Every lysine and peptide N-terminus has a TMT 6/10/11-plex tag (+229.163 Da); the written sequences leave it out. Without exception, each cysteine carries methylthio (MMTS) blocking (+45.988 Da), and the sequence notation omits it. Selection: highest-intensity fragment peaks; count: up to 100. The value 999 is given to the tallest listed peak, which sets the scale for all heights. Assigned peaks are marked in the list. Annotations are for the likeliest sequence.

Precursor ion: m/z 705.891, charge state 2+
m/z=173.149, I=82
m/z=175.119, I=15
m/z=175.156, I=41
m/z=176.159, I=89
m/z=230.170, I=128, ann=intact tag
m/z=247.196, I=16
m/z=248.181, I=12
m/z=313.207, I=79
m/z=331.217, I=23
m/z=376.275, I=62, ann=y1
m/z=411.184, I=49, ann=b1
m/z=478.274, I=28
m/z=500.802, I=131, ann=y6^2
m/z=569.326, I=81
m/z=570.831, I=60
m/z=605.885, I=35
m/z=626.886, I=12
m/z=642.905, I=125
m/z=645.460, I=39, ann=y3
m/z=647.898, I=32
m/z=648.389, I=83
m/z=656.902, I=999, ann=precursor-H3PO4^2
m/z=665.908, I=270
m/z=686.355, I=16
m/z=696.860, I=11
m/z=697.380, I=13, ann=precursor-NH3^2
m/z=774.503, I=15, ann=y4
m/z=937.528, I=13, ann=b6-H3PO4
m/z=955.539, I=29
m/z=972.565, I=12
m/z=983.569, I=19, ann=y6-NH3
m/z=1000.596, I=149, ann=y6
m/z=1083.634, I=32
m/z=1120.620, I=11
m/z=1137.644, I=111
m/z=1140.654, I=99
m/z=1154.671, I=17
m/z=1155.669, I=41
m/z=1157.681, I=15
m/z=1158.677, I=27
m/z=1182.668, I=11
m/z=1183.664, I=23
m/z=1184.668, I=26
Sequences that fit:
  T[+79.9663]PEEIRK (80%)
  T[+79.9663]PEELRK (15%)

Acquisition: Sample species: Mus musculus. The sample: strain: C57BL/6J; material: quadriceps muscle; extract: TiO2 phosphopeptide enrichment (acetyl-lysine flow-through); sex: female; mixed groups: young, aged, aged + Corylin, pooled reference. Peptides were generated by digestion with trypsin. Spectra from Orbitrap Fusion Lumos.